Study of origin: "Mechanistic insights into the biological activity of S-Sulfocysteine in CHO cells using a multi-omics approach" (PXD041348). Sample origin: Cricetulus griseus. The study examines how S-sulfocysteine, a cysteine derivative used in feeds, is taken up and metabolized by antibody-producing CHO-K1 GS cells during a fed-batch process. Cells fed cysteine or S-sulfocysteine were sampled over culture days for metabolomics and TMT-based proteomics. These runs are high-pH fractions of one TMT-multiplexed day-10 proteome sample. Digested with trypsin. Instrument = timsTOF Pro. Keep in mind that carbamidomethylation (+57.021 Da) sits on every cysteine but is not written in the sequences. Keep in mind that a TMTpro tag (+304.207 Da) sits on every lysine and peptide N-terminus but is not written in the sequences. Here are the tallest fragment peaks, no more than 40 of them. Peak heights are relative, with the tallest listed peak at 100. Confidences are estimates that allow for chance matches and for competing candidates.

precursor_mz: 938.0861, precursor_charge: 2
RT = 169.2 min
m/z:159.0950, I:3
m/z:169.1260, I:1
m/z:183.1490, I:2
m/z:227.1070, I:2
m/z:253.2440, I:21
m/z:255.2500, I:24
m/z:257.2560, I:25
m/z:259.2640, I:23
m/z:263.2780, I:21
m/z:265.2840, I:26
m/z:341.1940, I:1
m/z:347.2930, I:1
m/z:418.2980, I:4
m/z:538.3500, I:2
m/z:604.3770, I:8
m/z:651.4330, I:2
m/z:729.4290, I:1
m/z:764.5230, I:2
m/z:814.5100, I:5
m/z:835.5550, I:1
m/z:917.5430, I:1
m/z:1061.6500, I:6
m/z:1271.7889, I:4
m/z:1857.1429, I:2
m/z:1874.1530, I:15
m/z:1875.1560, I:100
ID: LWPLPEALLSK (strong, 90%)
Mods: only the fixed ones
Elemental formula: C78[13C]14H149N15[15N]4O21
Precursor mass error: +2.7 ppm
Explained intensity: 45%
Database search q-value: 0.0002
Stretches of unproven order: P3-L4, P5-E6, S10-K11
Peak labels: precursor (1875.1560), b2 (604.3770), y7 (1061.6500), b4 (814.5100), b1 (418.2980), y9 (1271.7889), y2 (538.3500), y4 (764.5230), y3 (651.4330), y10^2+ (729.4290), y5 (835.5550)